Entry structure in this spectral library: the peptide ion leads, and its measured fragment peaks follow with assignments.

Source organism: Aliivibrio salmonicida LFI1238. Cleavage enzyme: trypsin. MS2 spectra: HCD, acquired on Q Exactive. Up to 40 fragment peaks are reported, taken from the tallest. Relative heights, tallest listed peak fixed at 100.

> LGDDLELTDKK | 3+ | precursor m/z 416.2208
87.056;8 87.100;14 88.040;8(imm. D) 102.055;28(imm. E) 104.053;9
110.072;9 120.081;100 127.050;17 129.102;81(y1-H2O) 129.594;8(y2-NH3²⁺)
130.086;12(y1-NH3) 136.076;14 145.061;11 147.113;22(y1) 170.092;16
171.113;10(b2) 173.056;17 175.119;16 197.128;10 201.123;17
215.139;15 218.095;11 219.149;40 226.118;21 243.134;9
244.129;10 246.091;11 247.144;9 262.119;11 275.207;38(y2)
288.082;38(int(GDD)) 355.160;8 401.166;12(b4) 491.282;17(y4) 500.771;11
513.314;66 567.287;10(y10²⁺) 604.366;20(y5) 733.408;17(y6) 755.450;11
Certainty: very strong

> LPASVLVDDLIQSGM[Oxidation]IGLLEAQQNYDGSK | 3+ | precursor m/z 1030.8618
226.118;24 242.150;21(int(IQ)) 243.134;20(int(LE)) 255.109;19 282.181;29(b3)
291.166;59(y3) 292.096;28(int(SGM[Oxidation])) 337.187;21 351.202;17(b4-H2O) 355.197;20(int(PASV))
406.193;45(y4) 420.154;27(int(QSGM[Oxidation])) 440.286;18(a5) 450.271;28(b5-H2O) 468.281;52(b5)
567.351;26(int(PASVLV)) 568.832;25 569.257;37(y5) 581.366;29(b6) 680.434;28(b7)
683.299;60(y6) 695.882;35 794.332;30(y7-NH3) 811.357;34(y7) 831.450;19
910.487;64(b9) 922.391;31(y8-NH3) 939.416;39(y8) 1005.562;21(b10-H2O) 1010.453;96(y9)
1023.572;88(b10) 1121.484;17(y10-H2O) 1136.656;59(b11) 1139.495;100(y10) 1151.631;20
1251.611;31 1252.587;78(y11) 1264.715;22(b12) 1365.671;25(y12) 1422.686;71(y13)
Certainty: very strong

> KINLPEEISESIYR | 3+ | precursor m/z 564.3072
120.081;12 129.102;37 136.076;21(imm. Y) 147.113;9 159.092;9
173.128;10(int(IS-CO)) 175.119;31(y1) 189.087;12(int(SE-CO)) 197.129;11 199.071;7(int(SE-H2O))
199.108;8(int(PE-CO)) 201.124;9(int(IS)) 215.139;8 217.082;18(int(SE)) 226.118;17
227.103;18(int(PE)) 228.134;9(int(IN)) 234.145;10 286.103;7 321.156;17(y2-NH3)
338.182;24(y2) 356.145;35(int(PEE)) 357.250;10 392.737;7 441.318;8(a4)
451.266;16(y3) 452.291;8(b4-NH3) 459.256;30 469.228;8(int(LPEE)) 469.313;33(b4)
538.298;69(y4) 667.342;32(y5) 695.408;20(b6) 736.363;10(y6-H2O) 754.372;100(y6)
784.468;12 796.458;9(a7) 824.450;49(b7) 867.458;15(y7) 937.536;8(b8)
Certainty: very strong

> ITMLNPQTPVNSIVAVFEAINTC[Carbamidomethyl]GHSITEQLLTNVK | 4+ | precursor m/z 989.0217
277.118;26(int(FE)) 311.171;37(int(PVN)) 327.166;39(int(PQT)) 328.169;53(b3-H2O) 346.179;35(b3)
348.155;31(int(FEA)) 359.175;20(int(MLN)) 360.224;30(y3) 380.192;22 447.223;22(int(AVFE))
459.264;28(b4) 461.272;67(y4) 556.279;21(b5-NH3) 573.307;100(b5) 574.356;34(y5)
637.331;22(int(PQTPVN)) 639.831;24 648.835;42 687.440;18(y6) 696.372;21
706.350;37 724.363;28 881.450;20(b8-H2O) 882.449;20(b8-H2O M+1) 899.463;44(b8)
907.957;33(y16²⁺) 964.498;23(y17²⁺) 965.001;38(y17²⁺ M+1) 1000.018;34(y18²⁺) 1045.588;39(y9)
1064.539;31(y19²⁺) 1138.074;62(y20²⁺) 1187.607;35(y21²⁺) 1223.126;38(y22²⁺) 1245.709;35(y11)
1272.663;43(y23²⁺) 1278.655;25(b12-H2O) 1279.653;25(b12-H2O M+1) 1296.665;19(b12) 1814.902;28(y16)
Certainty: very strong

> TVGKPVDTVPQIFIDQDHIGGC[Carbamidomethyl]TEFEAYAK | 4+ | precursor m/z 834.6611
233.165;21(int(IF-CO)) 261.160;13(int(IF)) 312.155;41(int(PVD)) 339.202;67(int(PQI)) 381.213;35(y3)
386.240;15(b4) 395.192;26 413.202;24(int(PVDT)) 452.250;39(y4) 486.271;25(int(PQIF))
494.262;24 496.179;11(int(DQDH)) 512.271;28(int(PVDTV)) 547.768;15 580.308;17
598.319;17 609.263;15 679.377;24(b7-H2O) 697.388;63(b7) 713.418;21
728.360;17(y6) 756.331;17 780.424;28(b8-H2O) 798.434;51(b8) 813.713;21(y21³⁺)
869.414;23 879.492;28(b9-H2O) 897.503;100(b9) 920.894;25(y16²⁺) 958.457;13(y8)
977.435;27(y17²⁺) 1050.970;49(y18²⁺) 1107.511;44(y19²⁺) 1122.613;14(b11) 1163.031;15(y20-NH3²⁺)
1175.501;12(y10) 1220.067;31(y21²⁺) 1232.524;95(y11) 1345.609;26(y12) 1482.669;18(y13)
Certainty: strong